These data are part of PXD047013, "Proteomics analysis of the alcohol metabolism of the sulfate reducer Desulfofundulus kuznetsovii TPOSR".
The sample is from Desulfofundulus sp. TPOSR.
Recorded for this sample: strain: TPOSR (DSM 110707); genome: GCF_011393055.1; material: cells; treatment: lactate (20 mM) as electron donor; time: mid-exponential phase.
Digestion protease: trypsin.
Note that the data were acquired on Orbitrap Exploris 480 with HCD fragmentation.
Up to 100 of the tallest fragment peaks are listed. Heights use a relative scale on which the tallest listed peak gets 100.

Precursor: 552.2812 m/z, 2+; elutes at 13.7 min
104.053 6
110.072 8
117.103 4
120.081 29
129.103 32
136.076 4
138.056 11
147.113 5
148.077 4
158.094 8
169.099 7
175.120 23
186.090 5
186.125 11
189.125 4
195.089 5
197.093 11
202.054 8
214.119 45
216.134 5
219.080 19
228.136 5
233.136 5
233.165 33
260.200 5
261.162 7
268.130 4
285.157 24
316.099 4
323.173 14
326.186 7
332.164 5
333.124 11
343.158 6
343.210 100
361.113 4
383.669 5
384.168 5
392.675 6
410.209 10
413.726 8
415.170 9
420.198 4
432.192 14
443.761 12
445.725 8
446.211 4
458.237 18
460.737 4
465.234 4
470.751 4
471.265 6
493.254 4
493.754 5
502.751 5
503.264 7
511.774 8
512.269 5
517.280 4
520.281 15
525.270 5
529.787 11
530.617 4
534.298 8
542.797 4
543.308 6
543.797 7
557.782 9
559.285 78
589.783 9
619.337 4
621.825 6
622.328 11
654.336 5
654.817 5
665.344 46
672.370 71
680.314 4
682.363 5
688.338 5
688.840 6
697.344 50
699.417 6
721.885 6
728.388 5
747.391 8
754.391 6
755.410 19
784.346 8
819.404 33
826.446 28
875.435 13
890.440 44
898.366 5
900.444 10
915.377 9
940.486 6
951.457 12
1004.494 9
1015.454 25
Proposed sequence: VNAM[+15.9949]ITDPAR (confidence 0.99)
Formula: C45H78N14O16S
Calculated monoisotopic mass: 1102.5441 Da
Precursor error: +3.4 ppm
Neutral mass: 1102.548 Da
Order not fixed by the main ion series: P8-A9
Fragment ions: 343.210 (y3); 559.285 (y5); 672.370 (y6); 214.119 (b2); 890.440 (y8); 819.404 (y7); 826.446 (y8-64); 285.157 (b3); 175.120 (y1); 755.410 (y7-64); 219.080 (int(AM[+15.9949])); 458.237 (y4); 520.281 (precursor-64^2); 432.192 (b4); 186.125 (a2); 333.124 (int(NAM[+15.9949])); 197.093 (b2-17); 410.209 (y7^2); 1004.494 (y9); 415.170 (b4-17); 413.726 (y8-64^2); 445.725 (y8^2); 158.094 (y1-17); 169.099 (int(PA)); 326.186 (y3-17); 940.486 (y9-64); 104.053 (immonium M); 186.090 (int(NA)); 502.751 (y9^2); 332.164 (int(AM[+15.9949]I)); 470.751 (y9-64^2); 268.130 (b3-17); 446.211 (int(NAM[+15.9949]I))